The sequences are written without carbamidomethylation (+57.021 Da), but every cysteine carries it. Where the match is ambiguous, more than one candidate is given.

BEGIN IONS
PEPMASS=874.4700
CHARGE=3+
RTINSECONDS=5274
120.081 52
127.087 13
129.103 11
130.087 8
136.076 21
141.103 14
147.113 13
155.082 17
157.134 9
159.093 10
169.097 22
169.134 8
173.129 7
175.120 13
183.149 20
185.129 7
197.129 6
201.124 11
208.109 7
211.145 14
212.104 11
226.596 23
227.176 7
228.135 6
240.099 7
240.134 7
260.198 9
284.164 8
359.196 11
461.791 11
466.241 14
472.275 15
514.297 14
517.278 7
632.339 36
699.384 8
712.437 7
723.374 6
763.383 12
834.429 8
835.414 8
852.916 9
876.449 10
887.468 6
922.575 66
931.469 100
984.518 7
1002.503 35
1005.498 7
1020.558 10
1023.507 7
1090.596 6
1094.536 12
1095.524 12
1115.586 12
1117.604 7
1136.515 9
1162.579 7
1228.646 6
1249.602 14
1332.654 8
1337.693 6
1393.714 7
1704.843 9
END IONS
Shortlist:
1. STLGLSYGLTLSEALIAPAMPSTTAR - 90%
Modifications: none
Theoretical neutral mass: 2620.3782 Da
Matched intensity: 34%
Precursor neutral mass: 2620.388 Da
Stretches of unproven order: S1-G4, S6-A14, P21-A25
Annotation:
y1: 175.120
y6: 632.339
y7: 763.383
y8: 834.429
y9: 931.469
y9^2: 466.241
y10: 1002.503
y11: 1115.586
b4: 359.196
b5: 472.275
b14: 1393.714
y5-H2O: 517.278
b3-H2O: 284.164
internal-APA: 240.134
Imm-Y: 136.076

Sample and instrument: The sample material stems from Arabidopsis thaliana. Sample conditions: strain: Col-0; genotype: wild type; treatment: 15N metabolic labelling. Proteolysis was carried out with trypsin. Instrument: Orbitrap Exploris 240 (fragmentation by HCD).